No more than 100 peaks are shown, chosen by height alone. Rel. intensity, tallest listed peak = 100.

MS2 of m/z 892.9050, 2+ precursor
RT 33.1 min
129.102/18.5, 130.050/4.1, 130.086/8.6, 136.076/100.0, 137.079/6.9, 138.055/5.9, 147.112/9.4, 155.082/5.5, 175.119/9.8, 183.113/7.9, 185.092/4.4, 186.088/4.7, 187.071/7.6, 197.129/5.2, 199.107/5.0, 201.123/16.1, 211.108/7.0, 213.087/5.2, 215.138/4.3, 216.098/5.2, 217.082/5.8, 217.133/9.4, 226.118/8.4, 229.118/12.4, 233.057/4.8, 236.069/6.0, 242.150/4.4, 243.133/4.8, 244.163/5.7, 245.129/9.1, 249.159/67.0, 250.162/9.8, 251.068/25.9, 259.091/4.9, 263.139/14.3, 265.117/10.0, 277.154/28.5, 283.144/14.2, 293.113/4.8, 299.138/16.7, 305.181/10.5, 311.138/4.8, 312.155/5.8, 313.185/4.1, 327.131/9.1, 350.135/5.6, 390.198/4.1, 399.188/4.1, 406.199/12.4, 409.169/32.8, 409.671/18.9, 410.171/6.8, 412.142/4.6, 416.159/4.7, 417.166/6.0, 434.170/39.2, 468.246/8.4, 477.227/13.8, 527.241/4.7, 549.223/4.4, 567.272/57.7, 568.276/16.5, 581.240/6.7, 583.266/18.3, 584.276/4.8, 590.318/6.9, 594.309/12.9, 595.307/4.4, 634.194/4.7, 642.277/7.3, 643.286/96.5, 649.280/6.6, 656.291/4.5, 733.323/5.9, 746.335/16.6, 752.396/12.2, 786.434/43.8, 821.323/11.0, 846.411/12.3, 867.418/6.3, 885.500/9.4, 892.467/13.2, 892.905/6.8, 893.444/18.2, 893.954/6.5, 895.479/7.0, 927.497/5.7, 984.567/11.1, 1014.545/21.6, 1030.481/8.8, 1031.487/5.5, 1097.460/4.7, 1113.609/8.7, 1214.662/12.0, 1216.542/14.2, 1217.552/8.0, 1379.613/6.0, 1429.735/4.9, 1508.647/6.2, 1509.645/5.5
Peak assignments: y1 at 147.11, y3 at 305.18, y4 at 468.25, y7 at 752.40, y8 at 867.42, y9 at 1030.48, y11 at 1216.54, y12 at 1379.61, y13 at 1508.65, b2 at 277.15, b3 at 406.20, y1-H2O at 129.10, y1-NH3 at 130.09, a2 at 249.16, p 2+ at 892.91, internal EYG at 350.14, imm. Y at 136.08, imm. Y isotope at 137.08, a2 isotope at 250.16, y9 isotope at 1031.49, y11 isotope at 1217.55, y13 isotope at 1509.65
First choice: YIEYGEYDGNLYGTK
Confidence: 99%
Formula: C82H113N17O28
Theoretical neutral mass: 1783.7941 Da
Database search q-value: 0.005
Observed mass: 1783.795 Da

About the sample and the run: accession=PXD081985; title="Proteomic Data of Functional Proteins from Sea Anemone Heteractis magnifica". The sample: organism: Heteractis magnifica; material: tentacle tissue. The digestion used trypsin. Acquisition: HCD on Q Exactive.